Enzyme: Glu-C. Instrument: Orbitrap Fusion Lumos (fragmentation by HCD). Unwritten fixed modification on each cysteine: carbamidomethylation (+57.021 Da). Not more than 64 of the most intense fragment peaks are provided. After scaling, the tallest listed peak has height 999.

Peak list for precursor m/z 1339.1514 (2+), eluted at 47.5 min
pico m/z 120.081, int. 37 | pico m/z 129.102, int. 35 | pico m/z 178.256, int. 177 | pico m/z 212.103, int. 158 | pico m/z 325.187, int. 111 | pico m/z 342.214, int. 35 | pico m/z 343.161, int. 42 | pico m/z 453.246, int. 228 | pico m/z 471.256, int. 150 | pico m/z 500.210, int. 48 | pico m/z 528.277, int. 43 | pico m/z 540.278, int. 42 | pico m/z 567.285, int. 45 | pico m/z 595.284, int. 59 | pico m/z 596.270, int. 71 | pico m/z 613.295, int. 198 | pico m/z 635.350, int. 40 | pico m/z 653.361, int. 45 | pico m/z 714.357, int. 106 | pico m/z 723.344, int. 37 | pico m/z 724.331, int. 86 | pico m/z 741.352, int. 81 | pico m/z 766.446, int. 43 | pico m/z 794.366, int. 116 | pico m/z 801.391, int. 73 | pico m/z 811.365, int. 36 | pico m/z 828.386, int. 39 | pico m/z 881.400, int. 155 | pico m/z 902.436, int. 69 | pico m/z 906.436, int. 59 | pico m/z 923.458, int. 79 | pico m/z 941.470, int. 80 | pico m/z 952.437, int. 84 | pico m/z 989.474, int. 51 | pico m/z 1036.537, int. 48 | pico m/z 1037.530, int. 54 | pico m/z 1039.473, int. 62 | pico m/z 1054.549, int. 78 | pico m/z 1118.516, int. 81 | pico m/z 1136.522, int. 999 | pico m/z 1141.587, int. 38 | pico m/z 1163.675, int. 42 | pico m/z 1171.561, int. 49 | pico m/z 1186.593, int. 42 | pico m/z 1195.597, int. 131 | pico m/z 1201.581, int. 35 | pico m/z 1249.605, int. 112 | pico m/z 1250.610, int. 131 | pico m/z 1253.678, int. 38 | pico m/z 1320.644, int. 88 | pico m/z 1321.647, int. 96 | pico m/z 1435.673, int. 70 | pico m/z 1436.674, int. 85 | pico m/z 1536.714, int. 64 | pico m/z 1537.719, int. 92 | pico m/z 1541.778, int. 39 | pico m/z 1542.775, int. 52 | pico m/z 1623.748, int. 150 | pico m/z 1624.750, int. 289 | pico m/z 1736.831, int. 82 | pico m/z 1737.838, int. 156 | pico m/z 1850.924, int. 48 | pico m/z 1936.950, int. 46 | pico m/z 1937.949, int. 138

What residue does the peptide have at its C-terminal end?
Glutamate, symbol E.

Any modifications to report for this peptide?
Negative.

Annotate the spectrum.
{"int. NP": 212.103, "int. PNL": 325.187, "int. PSAS": 343.161, "int. PNLQ": 453.246, "int. PSASK": 471.256, "b5": 500.210, "int. PSASKG": 528.277, "int. PNLQS": 540.278, "b6-H2O": 595.284, "b6-NH3": 596.270, "b6": 613.295, "int. PNLQSL": 653.361, "b7-H2O": 723.344, "b7-NH3": 724.331, "b7": 741.352, "y7": 794.366, "b8-NH3": 811.365, "b8": 828.386, "y8": 881.400, "b9-H2O": 923.458, "b9": 941.470, "y9": 952.437, "b10-H2O": 1036.537, "b10-NH3": 1037.530, "y10": 1039.473, "b10": 1054.549, "y11-H2O": 1118.516, "y11": 1136.522, "b11": 1141.587, "y23-NH3 2+": 1186.593, "y12": 1249.605, "y12 isotope": 1250.610, "y13": 1320.644, "y13 isotope": 1321.647, "y14": 1435.673, "y14 isotope": 1436.674, "y15": 1536.714, "y15 isotope": 1537.719, "b15": 1541.778, "b15 isotope": 1542.775, "y16": 1623.748, "y16 isotope": 1624.750, "y17": 1736.831, "y17 isotope": 1737.838, "y19": 1936.950}

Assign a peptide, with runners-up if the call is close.
1. SSNPNLQSLLSTDALPSASKGWSTSE - high, 99%